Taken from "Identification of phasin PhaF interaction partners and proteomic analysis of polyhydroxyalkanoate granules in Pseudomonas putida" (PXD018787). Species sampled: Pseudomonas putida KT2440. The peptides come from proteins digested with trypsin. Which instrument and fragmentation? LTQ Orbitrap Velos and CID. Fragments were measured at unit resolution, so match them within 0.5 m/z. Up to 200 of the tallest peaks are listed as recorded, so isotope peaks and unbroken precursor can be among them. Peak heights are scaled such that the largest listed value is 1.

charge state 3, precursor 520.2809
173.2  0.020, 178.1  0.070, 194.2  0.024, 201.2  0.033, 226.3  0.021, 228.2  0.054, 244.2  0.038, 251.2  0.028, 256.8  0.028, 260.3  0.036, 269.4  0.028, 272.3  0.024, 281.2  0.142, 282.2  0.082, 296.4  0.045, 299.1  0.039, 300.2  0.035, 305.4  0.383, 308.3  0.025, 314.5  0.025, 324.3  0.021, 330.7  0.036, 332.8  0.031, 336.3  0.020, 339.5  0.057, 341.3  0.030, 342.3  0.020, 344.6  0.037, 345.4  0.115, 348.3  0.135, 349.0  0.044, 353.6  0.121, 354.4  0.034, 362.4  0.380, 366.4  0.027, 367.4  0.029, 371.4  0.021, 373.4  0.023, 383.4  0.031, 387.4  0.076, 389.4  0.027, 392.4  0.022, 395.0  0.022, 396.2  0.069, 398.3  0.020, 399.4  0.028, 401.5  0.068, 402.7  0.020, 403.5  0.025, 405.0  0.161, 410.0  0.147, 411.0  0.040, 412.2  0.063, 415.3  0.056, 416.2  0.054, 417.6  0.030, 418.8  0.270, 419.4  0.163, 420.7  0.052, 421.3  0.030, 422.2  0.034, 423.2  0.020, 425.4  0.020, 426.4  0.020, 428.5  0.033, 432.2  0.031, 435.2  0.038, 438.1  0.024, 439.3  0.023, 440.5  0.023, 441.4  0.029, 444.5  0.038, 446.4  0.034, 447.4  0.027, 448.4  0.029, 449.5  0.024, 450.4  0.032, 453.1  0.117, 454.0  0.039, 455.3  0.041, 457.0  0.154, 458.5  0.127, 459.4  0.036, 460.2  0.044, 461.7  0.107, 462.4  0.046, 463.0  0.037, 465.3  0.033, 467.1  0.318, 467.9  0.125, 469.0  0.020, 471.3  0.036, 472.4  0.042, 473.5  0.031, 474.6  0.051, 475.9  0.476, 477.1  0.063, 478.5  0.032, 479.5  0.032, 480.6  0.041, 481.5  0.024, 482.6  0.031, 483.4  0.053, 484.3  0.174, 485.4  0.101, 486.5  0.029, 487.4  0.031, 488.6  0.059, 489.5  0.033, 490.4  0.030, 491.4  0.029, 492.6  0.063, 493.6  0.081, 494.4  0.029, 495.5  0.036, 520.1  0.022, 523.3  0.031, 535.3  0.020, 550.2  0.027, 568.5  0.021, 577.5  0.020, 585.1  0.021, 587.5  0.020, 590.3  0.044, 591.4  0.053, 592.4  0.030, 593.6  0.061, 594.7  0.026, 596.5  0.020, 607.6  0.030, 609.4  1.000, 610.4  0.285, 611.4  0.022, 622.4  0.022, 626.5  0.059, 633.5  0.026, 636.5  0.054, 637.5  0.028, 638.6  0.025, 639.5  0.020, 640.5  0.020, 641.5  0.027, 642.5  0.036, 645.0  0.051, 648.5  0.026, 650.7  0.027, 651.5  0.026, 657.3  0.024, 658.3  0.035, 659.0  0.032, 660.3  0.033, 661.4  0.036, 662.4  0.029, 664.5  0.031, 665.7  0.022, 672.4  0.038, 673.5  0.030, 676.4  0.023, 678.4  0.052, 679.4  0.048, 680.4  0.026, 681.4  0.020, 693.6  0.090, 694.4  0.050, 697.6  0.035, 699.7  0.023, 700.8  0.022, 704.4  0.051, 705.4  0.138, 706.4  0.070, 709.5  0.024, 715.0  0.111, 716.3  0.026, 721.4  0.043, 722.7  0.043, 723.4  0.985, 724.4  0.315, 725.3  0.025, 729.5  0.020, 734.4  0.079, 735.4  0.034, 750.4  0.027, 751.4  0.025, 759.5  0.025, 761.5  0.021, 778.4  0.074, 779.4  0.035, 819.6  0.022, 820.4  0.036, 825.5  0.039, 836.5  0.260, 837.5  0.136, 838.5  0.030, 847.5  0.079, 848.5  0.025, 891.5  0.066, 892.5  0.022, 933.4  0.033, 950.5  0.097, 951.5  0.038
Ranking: {"SGHIQSIINPPGNPK": "50%", "SGHIQSILNPPGNPK": "50%"}
Neutral mass: 1557.821 Da
What each peak is, taking the likeliest candidate: 244.2 [y2] | 305.4 [y6(2+)] | 362.4 [y7(2+) or b7(2+)] | 415.3 [y4] | 418.8 [y8(2+) or b8(2+)] | 523.3 [b5] | 609.4 [y6] | 705.4 [b7-H2O] | 706.4 [b7-H2O isotope] | 723.4 [y7 or b7] | 836.5 [y8 or b8] | 950.5 [b9] | 951.5 [b9 isotope]